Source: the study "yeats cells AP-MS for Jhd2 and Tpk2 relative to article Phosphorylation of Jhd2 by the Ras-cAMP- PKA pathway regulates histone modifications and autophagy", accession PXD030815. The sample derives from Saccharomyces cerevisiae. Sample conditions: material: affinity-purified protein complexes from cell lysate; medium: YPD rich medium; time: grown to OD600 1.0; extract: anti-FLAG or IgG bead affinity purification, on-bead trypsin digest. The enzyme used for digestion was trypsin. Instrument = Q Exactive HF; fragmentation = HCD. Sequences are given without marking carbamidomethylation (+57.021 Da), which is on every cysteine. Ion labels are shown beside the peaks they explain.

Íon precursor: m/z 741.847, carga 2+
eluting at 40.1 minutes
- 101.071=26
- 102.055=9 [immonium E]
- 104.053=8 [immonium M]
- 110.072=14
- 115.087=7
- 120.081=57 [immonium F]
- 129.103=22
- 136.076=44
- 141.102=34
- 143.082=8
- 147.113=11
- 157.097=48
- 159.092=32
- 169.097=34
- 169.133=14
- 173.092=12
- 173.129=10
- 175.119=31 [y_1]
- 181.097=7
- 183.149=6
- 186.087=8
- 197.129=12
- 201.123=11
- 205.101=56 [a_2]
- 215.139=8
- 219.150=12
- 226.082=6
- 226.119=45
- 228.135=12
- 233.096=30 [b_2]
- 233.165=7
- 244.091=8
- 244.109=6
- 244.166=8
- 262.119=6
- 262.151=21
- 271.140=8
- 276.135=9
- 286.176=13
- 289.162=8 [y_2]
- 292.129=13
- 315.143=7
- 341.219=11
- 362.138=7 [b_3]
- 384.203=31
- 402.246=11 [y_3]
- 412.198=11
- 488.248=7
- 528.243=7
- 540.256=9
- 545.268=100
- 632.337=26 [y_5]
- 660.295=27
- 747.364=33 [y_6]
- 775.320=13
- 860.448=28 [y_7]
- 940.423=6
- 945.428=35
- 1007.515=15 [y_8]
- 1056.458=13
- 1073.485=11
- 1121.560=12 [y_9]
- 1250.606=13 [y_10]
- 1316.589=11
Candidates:
1. TMENFIDTEINR (99%)
Chemical formula: C62H99N17O23S; Calculated monoisotopic mass: 1481.6820 Da; Backbone bonds with an ion: 9 of 11; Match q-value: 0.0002; From protein: GMP synthase [glutamine-hydrolyzing] (GUA1, P38625); Protein's organism: Saccharomyces cerevisiae; Observed mass: 1481.679 Da; Residues whose order the peaks leave open: T1-M2, T8-E9